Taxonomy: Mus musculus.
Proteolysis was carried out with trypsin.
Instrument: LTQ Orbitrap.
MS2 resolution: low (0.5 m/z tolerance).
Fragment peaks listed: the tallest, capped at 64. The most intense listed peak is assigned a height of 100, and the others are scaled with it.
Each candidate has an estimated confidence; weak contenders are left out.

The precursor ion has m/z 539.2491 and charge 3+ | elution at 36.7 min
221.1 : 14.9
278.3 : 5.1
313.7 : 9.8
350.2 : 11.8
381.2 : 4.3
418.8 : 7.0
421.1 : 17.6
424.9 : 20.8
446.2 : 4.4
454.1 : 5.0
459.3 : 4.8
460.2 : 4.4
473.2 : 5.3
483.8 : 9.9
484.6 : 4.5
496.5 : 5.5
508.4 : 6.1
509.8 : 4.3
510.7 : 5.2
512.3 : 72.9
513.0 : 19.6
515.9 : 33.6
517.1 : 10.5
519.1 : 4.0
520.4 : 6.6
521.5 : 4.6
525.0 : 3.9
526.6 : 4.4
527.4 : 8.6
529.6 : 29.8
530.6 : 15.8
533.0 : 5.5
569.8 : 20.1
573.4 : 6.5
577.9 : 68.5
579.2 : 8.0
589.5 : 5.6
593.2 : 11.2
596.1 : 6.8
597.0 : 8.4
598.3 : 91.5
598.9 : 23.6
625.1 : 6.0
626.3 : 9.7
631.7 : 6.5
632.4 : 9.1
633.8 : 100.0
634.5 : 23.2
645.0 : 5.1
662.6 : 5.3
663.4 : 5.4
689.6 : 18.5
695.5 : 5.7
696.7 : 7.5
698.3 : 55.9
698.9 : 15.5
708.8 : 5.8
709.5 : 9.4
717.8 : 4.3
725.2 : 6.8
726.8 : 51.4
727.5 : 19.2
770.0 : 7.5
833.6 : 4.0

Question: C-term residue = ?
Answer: Residue: arginine (R).

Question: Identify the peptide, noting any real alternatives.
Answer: YGEAGDGPGWGGPHPR[Label:13C(6)]
ID confidence: 99%

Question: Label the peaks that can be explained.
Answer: 633.8: y13^2+, 598.3: y12^2+, 512.3: y4, 698.3: y14^2+, 726.8: y15^2+, 569.8: y11^2+, 421.1: b4, 221.1: b2, 350.2: b3, 593.2: b6, 483.8: y9^2+, 313.7: y6^2+, 626.3: y6, 709.5: b15-H2O^2+

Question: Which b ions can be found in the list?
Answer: b2, b3, b4 and b6.

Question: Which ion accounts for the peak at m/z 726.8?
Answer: m/z 726.8 represents y15^2+, namely the last 15 residues (GEAGDGPGWGGPHPR), charge 2+.

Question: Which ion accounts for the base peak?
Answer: It is y13^2+ at m/z 633.8: the last 13 residues (AGDGPGWGGPHPR), charge 2+.

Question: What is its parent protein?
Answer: Valine--tRNA ligase (Vars1, Q9Z1Q9), residues 24 to 39.